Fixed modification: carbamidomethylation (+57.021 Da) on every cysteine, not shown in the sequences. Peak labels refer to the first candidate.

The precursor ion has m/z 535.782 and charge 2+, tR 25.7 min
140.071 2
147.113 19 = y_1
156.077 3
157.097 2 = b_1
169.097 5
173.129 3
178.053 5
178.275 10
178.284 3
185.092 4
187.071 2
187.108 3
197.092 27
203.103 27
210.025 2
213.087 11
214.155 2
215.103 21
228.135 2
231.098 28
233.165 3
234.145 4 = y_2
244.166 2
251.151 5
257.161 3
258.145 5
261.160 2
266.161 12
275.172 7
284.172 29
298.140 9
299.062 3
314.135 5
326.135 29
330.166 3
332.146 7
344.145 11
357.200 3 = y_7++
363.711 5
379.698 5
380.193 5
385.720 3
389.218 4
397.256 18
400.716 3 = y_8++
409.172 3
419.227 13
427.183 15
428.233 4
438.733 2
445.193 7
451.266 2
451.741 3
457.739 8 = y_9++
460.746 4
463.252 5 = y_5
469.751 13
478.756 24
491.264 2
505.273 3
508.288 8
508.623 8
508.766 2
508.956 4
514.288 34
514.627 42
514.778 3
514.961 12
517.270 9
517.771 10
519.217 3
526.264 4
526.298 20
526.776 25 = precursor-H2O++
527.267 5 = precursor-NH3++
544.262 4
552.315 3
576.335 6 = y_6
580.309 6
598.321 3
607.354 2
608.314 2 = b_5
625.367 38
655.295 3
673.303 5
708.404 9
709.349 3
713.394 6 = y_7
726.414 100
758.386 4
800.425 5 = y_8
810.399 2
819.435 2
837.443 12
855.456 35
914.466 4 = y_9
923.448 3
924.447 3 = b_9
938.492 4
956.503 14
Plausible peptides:
  [Carbamyl]-LNSHLSAASK (40%)
Neutral mass: 1069.549 Da

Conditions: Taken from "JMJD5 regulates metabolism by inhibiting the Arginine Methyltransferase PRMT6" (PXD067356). Species listed for the study: Homo sapiens and Mus musculus. The sample: genotype: JMJD5 wild type. Cleaved with trypsin. The fragmentation method was HCD, and the measurements were made on Orbitrap Fusion Lumos.